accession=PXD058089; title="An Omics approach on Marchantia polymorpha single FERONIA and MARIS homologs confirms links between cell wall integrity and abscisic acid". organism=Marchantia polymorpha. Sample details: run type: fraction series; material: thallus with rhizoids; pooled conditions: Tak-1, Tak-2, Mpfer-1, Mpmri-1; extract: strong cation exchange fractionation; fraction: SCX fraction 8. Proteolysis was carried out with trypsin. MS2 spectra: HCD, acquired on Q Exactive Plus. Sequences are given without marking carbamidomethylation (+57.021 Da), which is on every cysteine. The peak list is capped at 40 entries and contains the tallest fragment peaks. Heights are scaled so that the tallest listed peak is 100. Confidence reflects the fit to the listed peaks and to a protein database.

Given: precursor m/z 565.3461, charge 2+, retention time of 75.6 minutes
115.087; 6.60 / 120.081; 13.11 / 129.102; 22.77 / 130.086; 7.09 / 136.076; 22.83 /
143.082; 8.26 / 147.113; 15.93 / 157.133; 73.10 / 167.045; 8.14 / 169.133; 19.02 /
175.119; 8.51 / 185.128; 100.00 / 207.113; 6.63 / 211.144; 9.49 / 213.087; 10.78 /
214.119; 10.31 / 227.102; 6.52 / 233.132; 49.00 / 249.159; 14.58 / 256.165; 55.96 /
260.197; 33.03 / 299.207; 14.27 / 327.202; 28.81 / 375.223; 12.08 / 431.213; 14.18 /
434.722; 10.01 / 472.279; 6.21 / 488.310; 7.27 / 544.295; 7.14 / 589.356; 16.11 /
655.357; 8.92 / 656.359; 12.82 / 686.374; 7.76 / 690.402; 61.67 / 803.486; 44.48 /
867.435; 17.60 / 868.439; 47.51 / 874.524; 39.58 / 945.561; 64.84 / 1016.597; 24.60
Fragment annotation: y1 +K (147.113); y2 +I (260.197); y3 +D (375.223); y4 +L (488.310); y5 +T (589.356); y6 +T (690.402); y7 +I (803.486); y8 +A (874.524); y9 +A (945.561); y10 +A (1016.597); b2 +LA (185.128); b3 +A (256.165); b4 +A (327.202); y1-H2O (129.102); y1-NH3 (130.086); a2 (157.133); a4 (299.207); int. AA-CO (115.087); int. AA (143.082); int. AAA (214.119); int. TTLD (431.213)
Best candidate: LAAAITTLDIK
Certainty: 0.99
Lower-ranked matches: -
Modifications: none
Formula: C51H92N12O16
Monoisotopic mass: 1128.6754 Da
Precursor mass error: +2.0 ppm
Share of listed intensity explained: 70%
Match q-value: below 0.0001
Residues the ladder does not order: none